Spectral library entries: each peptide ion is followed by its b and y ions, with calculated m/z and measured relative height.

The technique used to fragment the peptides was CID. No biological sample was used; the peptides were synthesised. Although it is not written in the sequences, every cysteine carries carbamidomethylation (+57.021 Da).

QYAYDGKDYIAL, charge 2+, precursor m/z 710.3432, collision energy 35
203.14 | 5 = y2
292.13 | 13 = b2
316.22 | 4 = y3
363.17 | 19 = b3
471.20 | 2 = b8++
479.29 | 4 = y4
526.23 | 18 = b4
529.26 | 4 = y9++
552.74 | 9 = b9++
564.78 | 6 = y10++
594.31 | 9 = y5
609.28 | 41 = b10++
641.26 | 18 = b5
644.80 | 100 = b11++
646.31 | 8 = y11++
698.28 | 5 = b6
722.41 | 2 = y6
779.43 | 45 = y7
826.37 | 4 = b7
894.46 | 38 = y8
941.40 | 6 = b8
1057.52 | 29 = y9
1104.46 | 15 = b9
1128.56 | 34 = y10
1217.55 | 42 = b10
1288.58 | 6 = b11
1291.62 | 1 = y11

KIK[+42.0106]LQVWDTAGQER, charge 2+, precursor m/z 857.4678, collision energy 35
304.16 | 1 = y2
412.29 | 13 = b3
432.22 | 3 = y3
469.79 | 1 = b7++
481.72 | 2 = y8++
489.24 | 14 = y4
525.38 | 12 = b4
531.25 | 1 = y9++
560.28 | 10 = y5
613.35 | 1 = b10++
641.86 | 2 = b11++
653.43 | 9 = b5
661.33 | 78 = y6
705.89 | 3 = b12++
736.88 | 8 = y12++
752.50 | 28 = b6
770.41 | 4 = b13++
776.35 | 39 = y7
793.42 | 10 = y13++
938.58 | 15 = b7
962.43 | 100 = y8
1053.61 | 51 = b8
1061.50 | 58 = y9
1154.66 | 5 = b9
1189.56 | 56 = y10
1225.69 | 11 = b10
1282.72 | 2 = b11
1302.64 | 52 = y11
1410.77 | 4 = b12
1472.75 | 25 = y12
1539.82 | 8 = b13
1585.83 | 6 = y13

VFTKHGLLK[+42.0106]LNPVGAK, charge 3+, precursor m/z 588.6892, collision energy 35
247.14 | 7 = b2
275.17 | 6 = y3
348.19 | 2 = b3
374.24 | 4 = y4
392.23 | 2 = b7++
434.77 | 11 = y8++
448.77 | 6 = b8++
471.29 | 22 = y5
491.31 | 15 = y9++
533.82 | 24 = b9++
547.85 | 3 = y10++
576.36 | 21 = y11++
613.35 | 1 = b5
644.89 | 15 = y12++
647.39 | 17 = b11++
670.37 | 2 = b6
695.91 | 4 = b12++
698.42 | 41 = y7
708.94 | 9 = y13++
745.45 | 6 = b13++
759.46 | 100 = y14++
773.96 | 4 = b14++
783.45 | 8 = b7
809.48 | 11 = b15++
833.00 | 25 = y15++
868.53 | 17 = y8
896.54 | 5 = b8
981.61 | 6 = y9
1066.64 | 1 = b9

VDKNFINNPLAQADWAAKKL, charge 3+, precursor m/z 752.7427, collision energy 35
229.12 | 5 = b4++
260.20 | 5 = y2
343.20 | 3 = b3
358.73 | 10 = y6++
359.20 | 2 = b6++
388.29 | 2 = y3
451.76 | 3 = y8++
457.24 | 10 = b4
459.33 | 5 = y4
473.24 | 6 = b8++
515.79 | 3 = y9++
521.77 | 100 = b9++
530.37 | 5 = y5
551.31 | 6 = y10++
578.31 | 5 = b10++
604.31 | 11 = b5
607.85 | 3 = y11++
613.83 | 3 = b11++
656.37 | 11 = y12++
677.86 | 18 = b12++
713.38 | 18 = b13++
716.45 | 34 = y6
717.39 | 26 = b6
770.42 | 31 = y14++
770.89 | 11 = b14++
826.96 | 52 = y15++
831.47 | 13 = y7
863.93 | 5 = b15++
899.45 | 13 = b16++
900.49 | 61 = y16++
902.51 | 18 = y8
934.97 | 6 = b17++
945.48 | 10 = b8
957.52 | 97 = y17++
999.02 | 11 = b18++
1021.56 | 15 = y18++
1030.57 | 8 = y9
1042.53 | 3 = b9
1063.06 | 29 = b19++
1079.08 | 3 = y19++
1101.61 | 15 = y10
1155.62 | 3 = b10
1214.69 | 2 = y11
1226.65 | 5 = b11
1311.74 | 5 = y12
1540.78 | 3 = b14

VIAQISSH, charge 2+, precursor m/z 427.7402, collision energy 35
156.08 | 5 = y1
213.16 | 33 = b2
243.11 | 3 = y2
284.20 | 6 = b3
321.66 | 5 = y6++
330.14 | 11 = y3
378.21 | 2 = y7++
412.26 | 8 = b4
443.22 | 10 = y4
525.34 | 7 = b5
571.28 | 11 = y5
612.37 | 1 = b6
642.32 | 100 = y6
699.40 | 3 = b7
755.40 | 2 = y7

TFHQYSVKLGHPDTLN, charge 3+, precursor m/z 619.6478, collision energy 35
246.14 | 1 = y2
249.12 | 3 = b2
377.18 | 1 = y7++
386.18 | 5 = b3
432.21 | 1 = b7++
496.25 | 2 = b8++
497.77 | 2 = y9++
514.24 | 5 = b4
547.30 | 1 = y10++
552.80 | 3 = b9++
559.27 | 13 = y5
581.31 | 5 = b10++
590.82 | 4 = y11++
649.84 | 16 = b11++
672.35 | 2 = y12++
677.30 | 3 = b5
696.33 | 1 = y6
698.36 | 2 = b12++
736.38 | 11 = y13++
753.35 | 3 = y7
755.88 | 12 = b13++
764.34 | 2 = b6
804.91 | 42 = y14++
806.40 | 16 = b14++
863.40 | 100 = b7
866.44 | 4 = y8
878.44 | 1 = y15++

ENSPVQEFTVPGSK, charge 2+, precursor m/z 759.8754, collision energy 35
234.14 | 2 = y2
244.09 | 2 = b2
291.17 | 3 = y3
331.12 | 2 = b3
388.22 | 100 = y4
487.29 | 10 = y5
527.25 | 1 = b5
588.34 | 10 = y6
594.82 | 14 = y11++
638.33 | 17 = y12++
655.30 | 3 = b6
695.35 | 4 = y13++
735.40 | 14 = y7
784.35 | 2 = b7
864.45 | 11 = y8
931.42 | 3 = b8
992.50 | 9 = y9
1032.46 | 3 = b9
1131.53 | 43 = b10
1188.63 | 13 = y11
1275.66 | 4 = y12
1372.64 | 2 = b13

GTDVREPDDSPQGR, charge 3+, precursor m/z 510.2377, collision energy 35
159.08 | 4 = b2
229.13 | 10 = y4++
232.14 | 2 = y2
272.65 | 3 = y5++
274.10 | 2 = b3
360.20 | 3 = y3
373.17 | 2 = b4
435.70 | 12 = b8++
457.25 | 24 = y4
493.21 | 8 = b9++
500.72 | 1 = y9++
529.27 | 2 = b5
536.73 | 14 = b10++
544.28 | 7 = y5
578.77 | 10 = y10++
628.30 | 19 = y11++
658.32 | 4 = b6
659.31 | 8 = y6
677.80 | 4 = b13++
685.82 | 100 = y12++
870.40 | 1 = b8
871.39 | 1 = y8
985.42 | 1 = b9
1072.45 | 2 = b10

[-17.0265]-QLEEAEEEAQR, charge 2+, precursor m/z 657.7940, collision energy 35
225.12 | 5 = b2
303.18 | 27 = y2
354.17 | 22 = b3
374.21 | 49 = y3
416.69 | 2 = y7++
481.21 | 8 = y8++
483.21 | 44 = b4
503.26 | 64 = y4
545.74 | 19 = y9++
554.25 | 71 = b5
602.28 | 1 = y10++
632.30 | 100 = y5
683.29 | 61 = b6
761.34 | 80 = y6
812.33 | 46 = b7
832.38 | 57 = y7
941.37 | 42 = b8
961.42 | 15 = y8
1012.41 | 53 = b9
1140.47 | 11 = b10

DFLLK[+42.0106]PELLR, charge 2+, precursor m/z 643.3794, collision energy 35
263.10 | 9 = b2
288.20 | 2 = y2
376.19 | 26 = b3
399.25 | 2 = y6++
401.29 | 1 = y3
455.79 | 9 = y7++
489.27 | 22 = b4
512.33 | 33 = y8++
585.87 | 1 = y9++
627.38 | 100 = y5
659.38 | 55 = b5
797.49 | 44 = y6
910.57 | 25 = y7
998.56 | 3 = b8
1023.66 | 3 = y8
1111.64 | 4 = b9

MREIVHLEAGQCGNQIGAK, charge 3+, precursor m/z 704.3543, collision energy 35
275.17 | 20 = y3
288.15 | 2 = b2
315.18 | 1 = b5++
383.71 | 66 = b6++
388.26 | 13 = y4
417.19 | 6 = b3
424.21 | 3 = y8++
440.25 | 54 = b7++
488.24 | 2 = y9++
504.77 | 76 = b8++
516.31 | 6 = y5
516.75 | 4 = y10++
530.28 | 13 = b4
540.29 | 100 = b9++
552.27 | 10 = y11++
568.80 | 38 = b10++
616.79 | 5 = y12++
629.34 | 57 = b5
630.36 | 29 = y6
632.83 | 42 = b11++
673.33 | 28 = y13++
687.38 | 60 = y7
712.84 | 4 = b12++
741.86 | 33 = y14++
766.40 | 55 = b6
791.39 | 9 = y15++
798.37 | 17 = b14++
847.41 | 66 = y8
847.94 | 33 = y16++
862.40 | 52 = b15++
879.49 | 15 = b7
912.46 | 4 = y17++
918.95 | 62 = b16++
947.46 | 24 = b17++
975.47 | 17 = y9
982.98 | 47 = b18++
990.51 | 2 = y18++
1008.53 | 11 = b8
1032.49 | 61 = y10
1079.57 | 6 = b9
1103.53 | 54 = y11
1136.59 | 7 = b10
1232.57 | 27 = y12
1264.65 | 4 = b11
1345.65 | 7 = y13

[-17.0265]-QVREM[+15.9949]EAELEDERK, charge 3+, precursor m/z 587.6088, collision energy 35
184.11 | 1 = b3++
211.11 | 4 = b2
216.63 | 7 = y3++
274.15 | 10 = y4++
303.21 | 31 = y2
322.15 | 10 = b5++
338.67 | 8 = y5++
367.21 | 7 = b3
386.67 | 26 = b6++
395.21 | 71 = y6++
422.19 | 22 = b7++
432.26 | 47 = y3
459.73 | 10 = y7++
486.71 | 10 = b8++
495.25 | 35 = y8++
496.25 | 17 = b4
543.25 | 5 = b9++
547.28 | 65 = y4
559.77 | 5 = y9++
607.77 | 1 = b10++
633.29 | 6 = y10++
643.29 | 23 = b5
665.28 | 2 = b11++
676.33 | 100 = y5
697.81 | 4 = y11++
729.81 | 1 = b12++
772.33 | 77 = b6
775.86 | 7 = y12++
789.41 | 64 = y6
807.86 | 29 = b13++
825.39 | 3 = y13++
843.37 | 40 = b7
918.45 | 29 = y7
972.41 | 87 = b8
989.49 | 6 = y8
1085.49 | 12 = b9
1214.54 | 5 = b10
1265.57 | 3 = y10
1329.56 | 5 = b11

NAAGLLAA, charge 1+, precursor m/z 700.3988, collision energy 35
314.15 | 6 = b4
427.23 | 37 = b5
444.28 | 6 = y5
515.32 | 17 = y6
540.31 | 100 = b6
611.35 | 69 = b7